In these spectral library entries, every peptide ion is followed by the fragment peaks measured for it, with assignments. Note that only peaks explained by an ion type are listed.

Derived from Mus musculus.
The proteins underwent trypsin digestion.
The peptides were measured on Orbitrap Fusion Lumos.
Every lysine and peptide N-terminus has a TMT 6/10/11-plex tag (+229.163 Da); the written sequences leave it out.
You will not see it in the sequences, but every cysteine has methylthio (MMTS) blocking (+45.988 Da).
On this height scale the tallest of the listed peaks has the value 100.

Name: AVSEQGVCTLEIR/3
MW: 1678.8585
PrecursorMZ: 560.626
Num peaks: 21
101.071 10 Q immonium
102.055 15 E immonium
175.119 17 y1
197.128 16 internal TL-18
215.139 9 internal TL
230.170 100 intact tag
273.212 9 a1
288.203 25 y2
400.275 25 b2
417.245 11 y3
469.296 15 b3-18
487.307 28 b3
530.326 18 y4
588.355 25 a4
616.350 40 b4
631.373 33 y5
744.408 20 b5
780.373 86 y6
801.429 72 b6
900.500 9 b7
936.463 32 y8
Match confidence: 0.99

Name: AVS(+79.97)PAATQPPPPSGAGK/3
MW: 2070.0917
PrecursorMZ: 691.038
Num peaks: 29
167.117 10 internal PP-28
195.112 12 internal PP
230.113 9 internal TQ
230.170 22 intact tag
301.207 12 b1
373.223 23 y6^2
376.275 8 y1
400.275 10 b2
421.749 100 y7^2
433.296 13 y2
469.296 62 b3-98
470.275 56 y8^2
518.802 67 y9^2
561.354 16 y4
566.349 8 b4-98
567.275 9 b3
637.386 16 b5-98
648.387 19 y5
708.423 15 b6-98
735.363 19 b5
745.439 65 y6
806.400 21 b6
842.491 80 y7
889.436 16 b7-18
937.529 28 b8-98
939.544 37 y8
1017.494 17 b8-18
1035.505 12 b8
1036.596 22 y9
Match confidence: 0.99

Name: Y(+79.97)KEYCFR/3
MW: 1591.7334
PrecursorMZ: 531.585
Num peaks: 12
120.081 62 F immonium
158.092 25 y1-17
175.119 90 y1
230.170 88 intact tag
305.161 22 y2-17
471.184 25 y3
480.253 87 b3^2
498.925 44 precursor-98^3
525.581 58 precursor-18^3
561.785 95 b4^2
634.246 37 y4
636.283 100 b5^2
Match confidence: 0.99

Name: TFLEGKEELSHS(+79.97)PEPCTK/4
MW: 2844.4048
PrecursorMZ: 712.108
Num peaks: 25
110.071 11 H immonium
199.107 4 internal PE-28
227.102 7 internal PE
230.170 18 intact tag
362.190 14 y4^2
376.275 14 y1
477.323 13 y2
626.320 12 y3
632.370 5 b7^2
687.614 43 precursor-98^4
687.865 100 precursor-98^4+i
696.892 16 b8^2
708.353 7 b14^3
708.688 11 b14^3+i
720.412 6 b4
723.372 75 y4
753.434 16 b9^2
787.944 9 b10-18^2
796.950 24 b10^2
834.404 4 y5-18
852.416 4 y5
865.477 5 b11^2
899.990 22 b12-98^2
949.467 12 y6
1013.035 5 b14-98^2
Match confidence: 0.95